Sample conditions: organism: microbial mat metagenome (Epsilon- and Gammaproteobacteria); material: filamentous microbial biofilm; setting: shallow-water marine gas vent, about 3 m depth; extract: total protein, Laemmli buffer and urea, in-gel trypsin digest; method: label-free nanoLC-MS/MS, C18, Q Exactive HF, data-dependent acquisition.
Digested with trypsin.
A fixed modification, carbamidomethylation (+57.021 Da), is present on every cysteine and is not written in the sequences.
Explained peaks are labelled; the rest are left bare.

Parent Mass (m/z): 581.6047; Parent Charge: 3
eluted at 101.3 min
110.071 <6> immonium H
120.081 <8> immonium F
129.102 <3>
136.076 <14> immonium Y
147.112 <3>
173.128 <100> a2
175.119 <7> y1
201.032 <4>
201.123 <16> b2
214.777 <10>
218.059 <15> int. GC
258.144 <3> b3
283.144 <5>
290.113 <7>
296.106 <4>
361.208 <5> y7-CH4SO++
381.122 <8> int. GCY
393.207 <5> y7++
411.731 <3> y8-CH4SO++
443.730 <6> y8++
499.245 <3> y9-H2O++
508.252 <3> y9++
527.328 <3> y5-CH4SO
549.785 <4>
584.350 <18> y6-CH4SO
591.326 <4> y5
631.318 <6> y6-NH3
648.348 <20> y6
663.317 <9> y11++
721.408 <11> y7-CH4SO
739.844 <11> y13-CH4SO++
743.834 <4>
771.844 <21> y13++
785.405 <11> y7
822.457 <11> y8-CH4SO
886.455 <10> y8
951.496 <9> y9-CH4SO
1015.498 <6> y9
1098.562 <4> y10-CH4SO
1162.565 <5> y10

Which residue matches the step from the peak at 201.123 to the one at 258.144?
The gap comes to 57.021. The residue that fits is glycine (G), residue mass 57.021.

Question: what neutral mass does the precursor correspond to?
1741.792 Da. Working: subtract the proton mass 1.00728 from the m/z, then multiply by 3.

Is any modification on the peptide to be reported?
Yes, as follows: oxidation on M13.

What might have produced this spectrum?
1. SLGCYFETHGGVM(ox)IR (prob. 99%)

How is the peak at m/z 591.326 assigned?
The m/z 591.326 peak is y5, meaning the last 5 residues (GVMIR), charge 1+.

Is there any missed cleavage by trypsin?
No site was missed.